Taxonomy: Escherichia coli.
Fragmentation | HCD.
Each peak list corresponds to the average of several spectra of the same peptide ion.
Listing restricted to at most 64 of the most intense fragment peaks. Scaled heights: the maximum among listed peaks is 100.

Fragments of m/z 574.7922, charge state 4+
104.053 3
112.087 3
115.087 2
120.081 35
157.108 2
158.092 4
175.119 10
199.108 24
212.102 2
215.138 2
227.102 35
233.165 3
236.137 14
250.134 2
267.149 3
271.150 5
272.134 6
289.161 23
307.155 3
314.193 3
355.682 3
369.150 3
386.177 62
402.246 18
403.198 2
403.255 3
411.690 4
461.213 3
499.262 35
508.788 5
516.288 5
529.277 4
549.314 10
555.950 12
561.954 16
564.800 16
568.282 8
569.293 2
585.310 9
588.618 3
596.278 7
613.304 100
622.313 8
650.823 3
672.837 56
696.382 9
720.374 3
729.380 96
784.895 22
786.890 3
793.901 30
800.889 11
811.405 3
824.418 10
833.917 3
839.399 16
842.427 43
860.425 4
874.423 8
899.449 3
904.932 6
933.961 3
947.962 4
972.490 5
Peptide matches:
1. RNDVN[+14.0157]PEITDRFEFFIGGR 99%
Theoretical neutral mass: 2295.1396 Da
Backbone bonds with an ion: 14 of 18
Order taken from the database: R1-N2, V4-N5, F12-E13
Fragment assignments:
112.087	imm. R-17
120.081	imm. F
157.108	y1-18
158.092	y1-17
175.119	y1
199.108	internal PE-28
215.138	internal IT
227.102	internal PE
271.150	b2
272.134	y3-17
289.161	y3
307.155	b5^2+
355.682	b6^2+
369.150	b3-17
386.177	b3
402.246	y4
403.255	y4 M+1
411.690	b7-17^2+
549.314	y5
561.954	y14^3+
564.800	y9^2+
585.310	a5
596.278	b5-17
613.304	b5
622.313	y10^2+
672.837	y11^2+
696.382	y6
720.374	y12-18^2+
729.380	y12^2+
784.895	y13-18^2+
793.901	y13^2+
800.889	b13^2+
811.405	a7
833.917	y14-17^2+
839.399	b7
842.427	y14^2+
874.423	b14^2+
947.962	b15^2+
972.490	y8